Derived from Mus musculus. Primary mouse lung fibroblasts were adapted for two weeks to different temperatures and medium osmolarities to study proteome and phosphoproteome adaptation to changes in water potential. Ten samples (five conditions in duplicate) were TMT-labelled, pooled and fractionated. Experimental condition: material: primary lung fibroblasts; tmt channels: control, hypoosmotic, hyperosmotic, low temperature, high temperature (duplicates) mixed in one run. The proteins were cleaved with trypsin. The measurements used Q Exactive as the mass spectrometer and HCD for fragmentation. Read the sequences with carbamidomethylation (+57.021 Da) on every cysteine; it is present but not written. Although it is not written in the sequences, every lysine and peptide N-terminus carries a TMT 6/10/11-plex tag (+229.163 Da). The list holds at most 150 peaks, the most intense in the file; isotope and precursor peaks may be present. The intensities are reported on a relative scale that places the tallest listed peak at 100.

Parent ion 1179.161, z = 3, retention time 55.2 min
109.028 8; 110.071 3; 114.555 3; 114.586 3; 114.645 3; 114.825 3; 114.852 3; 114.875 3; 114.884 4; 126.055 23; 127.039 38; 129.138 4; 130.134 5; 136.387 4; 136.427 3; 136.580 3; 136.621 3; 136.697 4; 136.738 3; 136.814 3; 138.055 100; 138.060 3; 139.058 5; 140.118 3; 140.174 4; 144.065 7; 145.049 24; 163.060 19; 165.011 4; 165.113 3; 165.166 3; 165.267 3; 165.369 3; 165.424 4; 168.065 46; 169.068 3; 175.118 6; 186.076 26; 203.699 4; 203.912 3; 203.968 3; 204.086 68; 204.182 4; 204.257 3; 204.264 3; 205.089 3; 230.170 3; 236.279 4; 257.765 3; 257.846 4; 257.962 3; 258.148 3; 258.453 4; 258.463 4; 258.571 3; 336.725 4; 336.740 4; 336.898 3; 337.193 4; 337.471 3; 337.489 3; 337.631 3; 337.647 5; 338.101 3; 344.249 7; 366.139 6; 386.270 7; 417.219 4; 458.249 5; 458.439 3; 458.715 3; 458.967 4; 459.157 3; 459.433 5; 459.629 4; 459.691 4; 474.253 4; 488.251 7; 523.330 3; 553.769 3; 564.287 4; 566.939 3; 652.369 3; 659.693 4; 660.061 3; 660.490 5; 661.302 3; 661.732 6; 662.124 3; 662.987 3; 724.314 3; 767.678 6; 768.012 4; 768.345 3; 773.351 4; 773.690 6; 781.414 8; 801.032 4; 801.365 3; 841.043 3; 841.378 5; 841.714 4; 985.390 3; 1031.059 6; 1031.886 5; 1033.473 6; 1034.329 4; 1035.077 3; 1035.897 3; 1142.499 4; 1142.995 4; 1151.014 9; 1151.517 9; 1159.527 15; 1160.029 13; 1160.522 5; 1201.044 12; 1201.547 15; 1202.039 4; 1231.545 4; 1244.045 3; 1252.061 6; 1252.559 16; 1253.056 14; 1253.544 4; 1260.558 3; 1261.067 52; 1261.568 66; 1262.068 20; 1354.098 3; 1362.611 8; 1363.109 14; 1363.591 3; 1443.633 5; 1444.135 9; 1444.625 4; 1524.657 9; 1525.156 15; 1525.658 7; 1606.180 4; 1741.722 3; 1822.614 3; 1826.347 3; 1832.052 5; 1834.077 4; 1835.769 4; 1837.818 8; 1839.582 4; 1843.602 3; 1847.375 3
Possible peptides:
#1 RHEEGHMLN[Glycan:HexNAc2Hex5]CTCFGQGR with an M+1 precursor	good
Modified residues: an N-glycan of composition HexNAc2Hex5 on N9; Chemical formula: C137[13C]4H225N34[15N]O64S3; Calculated monoisotopic mass: 3533.4694 Da; Matched intensity: 52%; Protein: Fibronectin (Fn1, P11276); Residues: 534-550; Neutral mass: 3534.461 Da (M+1 peak)
Annotated peaks: HexNAc fragment (138.055), HexNAc (204.086), Y1²⁺ iso1 (1261.568), Y1²⁺ (1261.067), HexNAc-2H2O (168.065), HexNAc-H2O (186.076), Y1²⁺ iso2 (1262.068), Y4²⁺ iso1 (1525.156), Y0²⁺ (1159.527), Y2²⁺ iso1 (1363.109), Y0²⁺ iso1 (1160.029), Y3²⁺ iso1 (1444.135), Y4²⁺ (1524.657), b4 (781.414), Y2²⁺ (1362.611), HexNAc fragment (144.065), Y4²⁺ iso2 (1525.658), b1 (386.270), b6²⁺ (488.251), y1 (175.118), Y0³⁺ iso1 (773.690), HexHexNAc (366.139), Y1³⁺ iso1 (841.378), HexNAc fragment iso1 (139.058), Y3²⁺ (1443.633), Y0²⁺ iso2 (1160.522), tag reporter (130.134), Y0³⁺ (773.351), Y1³⁺ iso2 (841.714), tag reporter (129.138), y4 (417.219), y5 (564.287), Y3²⁺ iso2 (1444.625), b7²⁺ (553.769), y8 (985.390), b3 (652.369), intact tag (230.170), y6 (724.314), Y1³⁺ (841.043), HexNAc-2H2O iso1 (169.068)